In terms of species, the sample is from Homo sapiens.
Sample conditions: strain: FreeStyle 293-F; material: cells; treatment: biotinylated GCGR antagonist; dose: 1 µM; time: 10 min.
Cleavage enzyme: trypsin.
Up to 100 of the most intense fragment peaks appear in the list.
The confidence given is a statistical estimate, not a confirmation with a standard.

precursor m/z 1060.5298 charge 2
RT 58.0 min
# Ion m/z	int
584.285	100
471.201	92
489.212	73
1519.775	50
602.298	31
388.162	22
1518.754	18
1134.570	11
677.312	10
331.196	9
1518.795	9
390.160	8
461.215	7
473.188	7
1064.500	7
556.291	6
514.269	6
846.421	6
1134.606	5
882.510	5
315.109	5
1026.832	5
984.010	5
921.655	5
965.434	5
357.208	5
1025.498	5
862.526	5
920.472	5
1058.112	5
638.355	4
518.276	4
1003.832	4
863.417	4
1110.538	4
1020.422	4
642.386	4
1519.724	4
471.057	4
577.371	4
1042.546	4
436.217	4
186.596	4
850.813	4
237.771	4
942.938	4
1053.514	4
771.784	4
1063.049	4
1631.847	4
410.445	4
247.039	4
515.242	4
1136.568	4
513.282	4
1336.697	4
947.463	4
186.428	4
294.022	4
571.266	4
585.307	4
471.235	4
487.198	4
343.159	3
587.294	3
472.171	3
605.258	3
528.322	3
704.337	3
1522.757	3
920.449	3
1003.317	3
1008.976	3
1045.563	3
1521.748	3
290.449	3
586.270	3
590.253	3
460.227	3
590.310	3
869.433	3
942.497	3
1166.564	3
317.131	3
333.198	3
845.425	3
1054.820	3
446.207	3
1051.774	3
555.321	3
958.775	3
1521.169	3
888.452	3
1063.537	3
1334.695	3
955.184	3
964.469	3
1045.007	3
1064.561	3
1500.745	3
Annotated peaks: 317.131 = b2+, 331.196 = y3+, 388.162 = b3+, 446.207 = internal-C[Carbamidomethyl]ATL, 471.201 = b4-H2O+, 489.212 = b4+, 555.321 = internal-PSTVAV, 584.285 = b5-H2O+, 602.298 = b5+, 677.312 = y5+, 863.417 = y7+, 869.433 = b8-H2O+, 964.469 = y8+, 1063.537 = y9+, 1134.570 = y10+, 1334.695 = y12+, 1500.745 = y14-H2O+, 1518.754 = y14+, 1631.847 = y15+
Rank 1: [Carbamidomethyl]-VC[Carbamidomethyl]ATLPSTVAVTSVC[Carbamidomethyl]WSPK
Conf.: 0.90
Other candidates: none
Mods: carbamidomethylation on the N-terminus, carbamidomethylation on C2 and carbamidomethylation on C15
Formula: C92H150N24O29S2
Theoretical neutral mass: 2119.0442 Da
Bond coverage: 11 of 18
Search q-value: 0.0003
From protein: Nuclear pore complex protein Nup214 (NUP214, P35658)
Protein positions: 185-203
Protein's organism: Homo sapiens
Measured neutral mass: 2119.045 Da
Residues the ladder does not order: V1-C2, P6-S7, T8-V9, S13-V14, C15-W16, S17-K19